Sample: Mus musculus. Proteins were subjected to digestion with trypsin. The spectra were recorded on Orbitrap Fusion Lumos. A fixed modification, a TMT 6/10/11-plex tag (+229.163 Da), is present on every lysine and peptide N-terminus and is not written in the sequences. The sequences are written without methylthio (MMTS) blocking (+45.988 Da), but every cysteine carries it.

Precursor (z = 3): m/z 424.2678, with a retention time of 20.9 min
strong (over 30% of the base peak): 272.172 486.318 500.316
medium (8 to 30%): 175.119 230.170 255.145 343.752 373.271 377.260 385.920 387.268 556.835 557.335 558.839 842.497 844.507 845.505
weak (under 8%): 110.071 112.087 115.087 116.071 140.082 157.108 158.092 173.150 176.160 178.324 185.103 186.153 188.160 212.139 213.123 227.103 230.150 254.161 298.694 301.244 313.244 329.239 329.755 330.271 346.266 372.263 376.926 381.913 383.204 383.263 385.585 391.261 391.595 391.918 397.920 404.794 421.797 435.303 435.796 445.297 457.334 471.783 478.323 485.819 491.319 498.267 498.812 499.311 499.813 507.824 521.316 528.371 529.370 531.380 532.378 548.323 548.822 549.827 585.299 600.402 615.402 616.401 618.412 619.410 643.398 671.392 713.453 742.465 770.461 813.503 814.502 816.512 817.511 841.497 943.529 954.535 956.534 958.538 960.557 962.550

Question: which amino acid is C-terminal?
Arginine, R.

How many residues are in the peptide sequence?
A total of 7 residues.

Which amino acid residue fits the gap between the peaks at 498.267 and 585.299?
The gap comes to 87.032. The residue that fits is serine (S), residue mass 87.032.

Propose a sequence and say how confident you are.
VKSPEPR
Certainty: 0.99

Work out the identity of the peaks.
imm(R-NH3) 112.09
y1-H2O 157.11
y1-NH3 158.09
y1 175.12
int PE 227.10
cleaved tag 230.17
y2-H2O 254.16
y2-NH3 255.15
y2 272.17
a1 301.24
b1 329.24
b2^2 343.75
y3-H2O 383.20
b3^2 387.27
b4^2 435.80
int KS 445.30
y6^2 471.78
y4 498.27
b5^2 500.32
y5 585.30
int KSPE 671.39

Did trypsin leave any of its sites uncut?
Yes, 1: after K2.

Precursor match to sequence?
theoretical_mz=424.2676; error=+0.4 ppm.

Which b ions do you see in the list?
b1, b2, b3, b4 and b5.

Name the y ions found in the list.
y1, y2, y4, y5 and y6.